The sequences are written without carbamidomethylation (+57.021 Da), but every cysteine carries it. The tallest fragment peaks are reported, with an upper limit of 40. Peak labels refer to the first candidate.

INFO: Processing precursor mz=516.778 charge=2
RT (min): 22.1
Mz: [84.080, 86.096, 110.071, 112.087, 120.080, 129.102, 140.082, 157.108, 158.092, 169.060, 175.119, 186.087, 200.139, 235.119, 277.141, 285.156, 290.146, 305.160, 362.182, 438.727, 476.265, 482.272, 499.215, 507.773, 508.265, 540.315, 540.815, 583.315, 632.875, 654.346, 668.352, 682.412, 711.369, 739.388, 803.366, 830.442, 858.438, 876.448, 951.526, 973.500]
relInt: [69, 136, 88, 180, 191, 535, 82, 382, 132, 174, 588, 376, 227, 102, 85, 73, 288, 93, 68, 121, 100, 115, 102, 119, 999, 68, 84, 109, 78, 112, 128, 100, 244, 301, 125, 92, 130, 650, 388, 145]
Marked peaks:
  175.119 y1
  668.352 y6
  739.388 y7
  876.448 y8
  438.727 y8++
  583.315 b5
  654.346 b6
  711.369 b7
  858.438 b8
  157.108 y1-H2O
  158.092 y1-NH3
  305.160 y2-NH3
  362.182 y3-NH3
  277.141 b2-NH3
  830.442 a8
  507.773 prec-H2O++
  508.265 prec-NH3++
  110.071 imm. H
  112.087 imm. R-NH3
  120.080 imm. F
Proposed peptide: RHAAFAGFR
Match confidence: near certain, 99%
Formula: C47H69N17O10; Share of listed intensity explained: 59%; Cleavages seen: 7 of 8; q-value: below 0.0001

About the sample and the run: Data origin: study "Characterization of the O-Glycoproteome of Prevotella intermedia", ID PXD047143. Organism of origin: Prevotella intermedia ATCC 25611 = DSM 20706. Sample conditions: strain: ATCC 25611. The digest was prepared with trypsin. The instrument used was Orbitrap Fusion Lumos.